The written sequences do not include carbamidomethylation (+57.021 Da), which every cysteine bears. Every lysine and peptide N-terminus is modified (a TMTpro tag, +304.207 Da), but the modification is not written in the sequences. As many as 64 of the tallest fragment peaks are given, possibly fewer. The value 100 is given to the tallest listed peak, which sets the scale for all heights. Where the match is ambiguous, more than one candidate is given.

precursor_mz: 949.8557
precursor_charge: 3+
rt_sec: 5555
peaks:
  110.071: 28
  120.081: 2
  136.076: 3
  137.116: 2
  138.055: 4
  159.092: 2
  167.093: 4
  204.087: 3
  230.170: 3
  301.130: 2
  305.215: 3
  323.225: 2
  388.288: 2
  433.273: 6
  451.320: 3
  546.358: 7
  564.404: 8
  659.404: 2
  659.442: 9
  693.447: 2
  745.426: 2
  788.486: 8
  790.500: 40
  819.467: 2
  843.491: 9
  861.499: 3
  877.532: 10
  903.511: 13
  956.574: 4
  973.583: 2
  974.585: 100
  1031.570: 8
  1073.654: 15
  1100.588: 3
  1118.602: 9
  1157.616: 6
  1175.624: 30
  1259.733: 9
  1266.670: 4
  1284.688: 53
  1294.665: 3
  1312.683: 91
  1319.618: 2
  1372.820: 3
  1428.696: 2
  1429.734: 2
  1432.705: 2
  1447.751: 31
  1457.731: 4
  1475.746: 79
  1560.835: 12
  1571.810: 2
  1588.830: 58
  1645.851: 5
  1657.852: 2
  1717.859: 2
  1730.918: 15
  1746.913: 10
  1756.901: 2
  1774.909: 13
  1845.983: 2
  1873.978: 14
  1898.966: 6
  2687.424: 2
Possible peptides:
  QIIEDQSGHYIWVPSPEKL | confident
Modifications: only the fixed ones | Chemical formula: C119[13C]14H205N27[15N]4O37 | Monoisotopic mass: 2846.5464 Da | Explained intensity: 90% | Protein match: Disks large homolog 3 (Dlg3, Q62936) | Protein's organism: Rattus norvegicus
Peak assignments: immonium H (110.071), immonium Y (136.076), immonium W (159.092), internal HY (301.130), tag ion (305.215), b1+ (433.273), b2+ (546.358), y2+ (564.404), internal PEK (659.404), b3+ (659.442), y3+ (693.447), b4+ (788.486), y4+ (790.500), internal PSPEK (843.491), y5+ (877.532), b5+ (903.511), y6-H2O+ (956.574), y6+ (974.585), b6+ (1031.570), y7+ (1073.654), b7-H2O+ (1100.588), b7+ (1118.602), b8-H2O+ (1157.616), b8+ (1175.624), y8+ (1259.733), a9+ (1284.688), b9-H2O+ (1294.665), b9+ (1312.683), y9+ (1372.820), a10+ (1447.751), b10-H2O+ (1457.731), b10+ (1475.746), a11+ (1560.835), b11-NH3+ (1571.810), b11+ (1588.830), a12+ (1746.913), b12-H2O+ (1756.901), b12+ (1774.909), a13+ (1845.983), b13+ (1873.978)

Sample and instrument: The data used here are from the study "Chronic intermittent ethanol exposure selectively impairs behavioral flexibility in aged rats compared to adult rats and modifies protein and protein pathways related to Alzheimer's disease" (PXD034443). The sample derives from Rattus norvegicus. Sample conditions: material: hippocampus; time: young adult (8 weeks old at start); tmt mix: ethanol gavage and water gavage rats; fraction: 3. The peptides result from digestion with trypsin. Instrument | Q Exactive HF.